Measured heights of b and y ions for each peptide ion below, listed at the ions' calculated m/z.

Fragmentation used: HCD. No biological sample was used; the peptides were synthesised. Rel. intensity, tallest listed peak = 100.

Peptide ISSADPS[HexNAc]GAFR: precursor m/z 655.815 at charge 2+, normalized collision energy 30
pic 175.119 / 8 "y1+"
pic 201.123 / 35 "b2+"
pic 288.155 / 4 "b3+"
pic 322.187 / 3 "y2+"
pic 359.193 / 3 "b4+"
pic 450.246 / 4 "y4+"
pic 474.219 / 14 "b5+"
pic 740.357 / 2 "y5+"
pic 837.410 / 100 "y6+"
pic 952.437 / 21 "y7+"
pic 1023.474 / 11 "y8+"
pic 1110.506 / 31 "y9+"
pic 1197.538 / 19 "y10+"

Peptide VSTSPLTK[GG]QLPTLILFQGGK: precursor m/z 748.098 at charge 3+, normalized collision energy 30
pic 147.113 / 2 "y1+"
pic 187.108 / 19 "b2+"
pic 204.134 / 2 "y2+"
pic 261.156 / 11 "y3+"
pic 375.187 / 6 "b4+"
pic 381.729 / 1 "y7++"
pic 389.214 / 12 "y4+"
pic 438.271 / 1 "y8++"
pic 472.240 / 8 "b5+"
pic 528.788 / 6 "b9++"
pic 536.283 / 30 "y5+"
pic 537.321 / 39 "y10++"
pic 585.324 / 18 "b6+"
pic 593.863 / 4 "y11++"
pic 649.367 / 38 "y6+"
pic 686.372 / 2 "b7+"
pic 762.451 / 37 "y7+"
pic 778.962 / 3 "y13++"
pic 797.464 / 1 "b14++"
pic 829.485 / 7 "y14++"
pic 875.535 / 20 "y8+"
pic 928.510 / 4 "b8+"
pic 934.554 / 41 "y16++"
pic 976.583 / 14 "y9+"
pic 978.070 / 9 "y17++"
pic 1028.594 / 6 "y18++"
pic 1056.568 / 13 "b9+"
pic 1072.110 / 4 "y19++"
pic 1073.635 / 100 "y10+"
pic 1169.652 / 10 "b10+"
pic 1186.719 / 8 "y11+"
pic 1314.778 / 5 "y12+"

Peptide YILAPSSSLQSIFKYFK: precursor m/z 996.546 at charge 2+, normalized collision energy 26
pic 147.113 / 3 "y1+"
pic 277.155 / 52 "b2+"
pic 294.181 / 6 "y2+"
pic 390.239 / 60 "b3+"
pic 457.245 / 8 "y3+"
pic 461.276 / 25 "b4+"
pic 558.329 / 2 "b5+"
pic 585.340 / 5 "y4+"
pic 732.408 / 8 "y5+"
pic 766.411 / 87 "y13++"
pic 801.930 / 43 "y14++"
pic 819.425 / 2 "b8+"
pic 845.492 / 2 "y6+"
pic 849.959 / 1 "b15++"
pic 858.472 / 42 "y15++"
pic 915.014 / 4 "y16++"
pic 932.524 / 8 "y7+"
pic 1060.583 / 7 "y8+"
pic 1173.667 / 3 "y9+"
pic 1260.699 / 7 "y10+"
pic 1347.731 / 4 "y11+"
pic 1434.763 / 5 "y12+"
pic 1531.816 / 100 "y13+"
pic 1602.853 / 14 "y14+"
pic 1698.910 / 2 "b15+"
pic 1715.937 / 8 "y15+"

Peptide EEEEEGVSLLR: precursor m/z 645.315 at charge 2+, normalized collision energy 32
pic 175.119 / 21 "y1+"
pic 259.092 / 42 "b2+"
pic 288.203 / 13 "y2+"
pic 388.135 / 9 "b3+"
pic 401.287 / 11 "y3+"
pic 488.319 / 75 "y4+"
pic 517.178 / 2 "b4+"
pic 587.388 / 16 "y5+"
pic 644.409 / 100 "y6+"
pic 773.452 / 63 "y7+"
pic 902.494 / 38 "y8+"
pic 1031.537 / 34 "y9+"
pic 1160.579 / 1 "y10+"

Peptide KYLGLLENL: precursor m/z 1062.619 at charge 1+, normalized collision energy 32
pic 246.145 / 10 "y2+"
pic 292.166 / 11 "b2+"
pic 375.187 / 9 "y3+"
pic 405.250 / 36 "b3+"
pic 462.271 / 20 "b4+"
pic 575.355 / 100 "b5+"
pic 658.377 / 11 "y6+"
pic 688.439 / 91 "b6+"
pic 771.461 / 16 "y7+"
pic 817.482 / 74 "b7+"
pic 931.525 / 41 "b8+"